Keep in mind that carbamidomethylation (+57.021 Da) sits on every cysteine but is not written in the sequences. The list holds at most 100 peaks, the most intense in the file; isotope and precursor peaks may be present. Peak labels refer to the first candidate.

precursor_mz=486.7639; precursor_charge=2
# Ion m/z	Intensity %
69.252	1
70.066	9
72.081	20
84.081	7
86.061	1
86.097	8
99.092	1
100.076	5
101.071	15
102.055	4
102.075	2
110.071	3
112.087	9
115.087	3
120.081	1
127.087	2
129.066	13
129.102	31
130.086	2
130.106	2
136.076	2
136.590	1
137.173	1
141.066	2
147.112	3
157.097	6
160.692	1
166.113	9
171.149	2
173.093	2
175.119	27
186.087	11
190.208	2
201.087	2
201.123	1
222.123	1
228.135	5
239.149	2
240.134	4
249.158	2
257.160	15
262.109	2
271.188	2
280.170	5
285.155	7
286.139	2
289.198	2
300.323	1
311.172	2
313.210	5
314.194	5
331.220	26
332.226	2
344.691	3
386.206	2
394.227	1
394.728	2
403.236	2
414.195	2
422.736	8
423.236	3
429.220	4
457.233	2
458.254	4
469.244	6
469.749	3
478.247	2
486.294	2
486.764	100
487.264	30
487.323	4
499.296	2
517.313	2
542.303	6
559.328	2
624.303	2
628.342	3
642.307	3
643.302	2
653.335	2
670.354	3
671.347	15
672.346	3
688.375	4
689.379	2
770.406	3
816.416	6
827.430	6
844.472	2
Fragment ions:
ion	m/z
y1 +R	175.119
y2 +R	331.220
y4 +ID	559.328
y4^2	280.170
y5 +E	688.375
y5^2	344.691
y6^2 +V	394.227
y7 +G	844.472
y7^2	422.736
y8^2 +A	458.254
b2 +GA	129.066
b3 +G	186.087
b4 +V	285.155
b5 +E	414.195
b7 +ID	642.307
y2-18	313.210
y2-17	314.194
y3-17	429.220
y4-17	542.303
y5-18	670.354
y5-17	671.347
y6-17	770.406
y7-17	827.430
b7-18	624.303
a2	101.071
a4	257.160
a5	386.206
precursor-17^2	478.247
precursor^2	486.764
internal-GV-28	129.102
internal-GV	157.097
internal-AGV	228.135
internal-GVE	286.139
imm. V	72.081
imm. L/I	86.097
imm. E	102.055
imm. R-17	112.087
a2 M+1	102.075
internal-GV-28 M+1	130.106
y2 M+1	332.226
y7^2 M+1	423.236
precursor^2 M+1	487.264
y5-17 M+1	672.346
y5 M+1	689.379
Possible identities:
#1 GAGVEIDRR, 99%
PTMs: none
Elemental formula: C39H69N15O14
Theoretical neutral mass: 971.5148 Da
Explained intensity: 79%
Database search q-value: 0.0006
Organism: Pseudoramibacter alactolyticus
Precursor neutral mass: 971.513 Da

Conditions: Species in the dataset: Anaerostipes caccae and Pseudoramibacter alactolyticus. Conditions of this sample: material: cells; time: mid-exponential phase. Digestion: trypsin. Acquisition: HCD on Q Exactive.